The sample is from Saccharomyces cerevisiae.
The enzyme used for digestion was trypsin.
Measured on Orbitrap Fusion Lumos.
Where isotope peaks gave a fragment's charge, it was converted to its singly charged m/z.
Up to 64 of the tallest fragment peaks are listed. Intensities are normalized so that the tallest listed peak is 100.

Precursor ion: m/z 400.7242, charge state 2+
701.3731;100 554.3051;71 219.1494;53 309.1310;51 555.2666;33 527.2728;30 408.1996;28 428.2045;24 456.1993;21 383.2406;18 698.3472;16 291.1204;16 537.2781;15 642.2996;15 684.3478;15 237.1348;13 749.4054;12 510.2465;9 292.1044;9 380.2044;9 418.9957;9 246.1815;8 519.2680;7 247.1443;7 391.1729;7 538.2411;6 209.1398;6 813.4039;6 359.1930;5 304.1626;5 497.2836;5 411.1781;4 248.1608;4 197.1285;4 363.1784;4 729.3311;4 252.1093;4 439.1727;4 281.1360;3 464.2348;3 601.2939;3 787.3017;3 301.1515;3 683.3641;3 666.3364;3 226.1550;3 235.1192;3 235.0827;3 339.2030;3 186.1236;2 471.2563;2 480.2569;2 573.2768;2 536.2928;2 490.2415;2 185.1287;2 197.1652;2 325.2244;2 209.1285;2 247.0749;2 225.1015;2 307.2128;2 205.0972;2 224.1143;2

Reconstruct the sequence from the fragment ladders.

For precursor m/z 400.7242 and charge 2+: neutral mass 799.434 Da.

Stepping through the y ions from the C-terminus, beginning from water plus a proton (19.018):
y2 246.1815: +227.1637 = a gap that may be K + V (this step gives no order)
y3 383.2406: +137.0591 = H
y4 497.2836: +114.0430 = N
y5 554.3051: +57.0215 = G
y6 701.3731: +147.0680 = F
Taking the last y ion from MH+ leaves 99.07 = V

b series, read from the N-terminus, beginning at a proton (1.007):
b2 247.1443: +246.1370 = a gap that may be F + V (this step gives no order)
b3 304.1626: +57.0183 = G
b5 555.2666: +251.1040 = a gap that may be H + N (this step gives no order)
From the last b ion to the whole peptide (MH+, less water): 227.16 = a gap that may be K + V (this step gives no order)

Reading, N- to C-terminus: VFGNH{227.1637} (unresolved stretches are given as masses).

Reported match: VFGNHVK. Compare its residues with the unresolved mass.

Gap 227.1637 -> VK (227.163)
The whole peptide comes to 799.434 Da, against 799.434 measured.

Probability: 99%
Marked peaks: 205.0972 (int. FG) | 209.1398 (int. HV-CO) | 219.1494 (a2+) | 224.1143 (int. NH-CO) | 237.1348 (int. HV) | 246.1815 (y2+) | 247.1443 (b2+) | 252.1093 (int. NH) | 304.1626 (b3+) | 309.1310 (int. GNH) | 383.2406 (y3+) | 408.1996 (int. GNHV) | 456.1993 (int. FGNH) | 480.2569 (y4-NH3+) | 497.2836 (y4+) | 527.2728 (a5+) | 538.2411 (b5-NH3+) | 554.3051 (y5+) | 555.2666 (b5+) | 684.3478 (y6-NH3+) | 701.3731 (y6+)